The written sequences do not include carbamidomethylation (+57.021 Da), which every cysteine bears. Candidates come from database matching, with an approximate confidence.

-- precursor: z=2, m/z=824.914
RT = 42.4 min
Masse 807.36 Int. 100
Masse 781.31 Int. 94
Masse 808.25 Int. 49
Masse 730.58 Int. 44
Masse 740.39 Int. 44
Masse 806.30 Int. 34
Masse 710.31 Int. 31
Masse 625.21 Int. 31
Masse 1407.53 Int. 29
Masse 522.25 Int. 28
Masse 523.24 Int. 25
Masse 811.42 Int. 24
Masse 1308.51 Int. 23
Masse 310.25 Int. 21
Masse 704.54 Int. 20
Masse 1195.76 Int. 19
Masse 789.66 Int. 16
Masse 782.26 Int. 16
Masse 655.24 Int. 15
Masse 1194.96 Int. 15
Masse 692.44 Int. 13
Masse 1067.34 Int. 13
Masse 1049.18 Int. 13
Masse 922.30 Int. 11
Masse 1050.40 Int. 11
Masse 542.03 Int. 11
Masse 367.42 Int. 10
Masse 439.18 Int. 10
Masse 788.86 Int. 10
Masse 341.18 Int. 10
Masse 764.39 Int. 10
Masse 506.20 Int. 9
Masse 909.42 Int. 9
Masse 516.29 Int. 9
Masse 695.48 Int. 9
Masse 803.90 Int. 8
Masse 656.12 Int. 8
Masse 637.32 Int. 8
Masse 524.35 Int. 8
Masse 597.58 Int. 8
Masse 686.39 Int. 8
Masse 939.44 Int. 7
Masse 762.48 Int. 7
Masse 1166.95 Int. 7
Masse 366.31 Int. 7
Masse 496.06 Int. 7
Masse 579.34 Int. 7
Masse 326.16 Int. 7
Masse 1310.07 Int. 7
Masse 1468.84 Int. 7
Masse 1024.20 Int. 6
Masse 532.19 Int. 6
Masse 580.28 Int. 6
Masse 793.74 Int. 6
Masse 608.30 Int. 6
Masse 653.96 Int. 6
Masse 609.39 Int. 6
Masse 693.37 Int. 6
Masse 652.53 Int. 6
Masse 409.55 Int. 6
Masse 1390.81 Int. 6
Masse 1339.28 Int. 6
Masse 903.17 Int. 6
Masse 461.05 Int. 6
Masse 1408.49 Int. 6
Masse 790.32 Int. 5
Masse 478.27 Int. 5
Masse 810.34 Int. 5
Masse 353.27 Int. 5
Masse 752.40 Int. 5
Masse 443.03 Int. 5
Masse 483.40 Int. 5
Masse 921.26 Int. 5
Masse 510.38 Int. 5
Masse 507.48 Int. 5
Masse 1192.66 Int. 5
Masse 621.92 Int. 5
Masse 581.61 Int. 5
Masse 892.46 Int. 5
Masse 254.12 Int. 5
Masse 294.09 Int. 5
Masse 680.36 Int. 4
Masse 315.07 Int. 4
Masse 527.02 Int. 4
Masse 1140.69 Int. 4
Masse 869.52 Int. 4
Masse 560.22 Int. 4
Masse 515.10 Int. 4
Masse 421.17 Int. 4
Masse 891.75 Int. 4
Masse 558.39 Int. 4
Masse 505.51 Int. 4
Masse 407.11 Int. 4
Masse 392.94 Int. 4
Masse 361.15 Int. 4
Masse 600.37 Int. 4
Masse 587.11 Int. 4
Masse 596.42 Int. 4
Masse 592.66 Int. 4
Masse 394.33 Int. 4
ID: IQVLQQQADDAEER(+6.02)
Probability correct: 0.99
Modified residues: a heavy SILAC label on R14 | Formula: C61[13C]6H111N21O27 | Intensity explained: 29% | Backbone bonds with an ion: 10 of 13 | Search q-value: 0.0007 | Observed mass: 1647.813 Da
Ions assigned: 310.25 [y2], 341.18 [b3], 421.17 [y3-H2O], 439.18 [y3], 510.38 [y4], 625.21 [y5], 655.24 [y11++], 692.44 [b6-H2O], 695.48 [y12-H2O++], 704.54 [y12++], 710.31 [b6], 740.39 [y6], 811.42 [y7], 892.46 [b8-NH3], 909.42 [b8], 921.26 [y8-H2O], 922.30 [y8-NH3], 939.44 [y8], 1067.34 [y9], 1192.66 [b11-H2O], 1308.51 [y11], 1407.53 [y12], 1408.49 [y12 isotope]

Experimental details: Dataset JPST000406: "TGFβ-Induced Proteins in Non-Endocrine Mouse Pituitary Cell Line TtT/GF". Species: Mus musculus. enzyme=trypsin. Mass spectrometer used: LTQ Orbitrap. Low-resolution MS/MS; allow 0.5 m/z on fragment masses.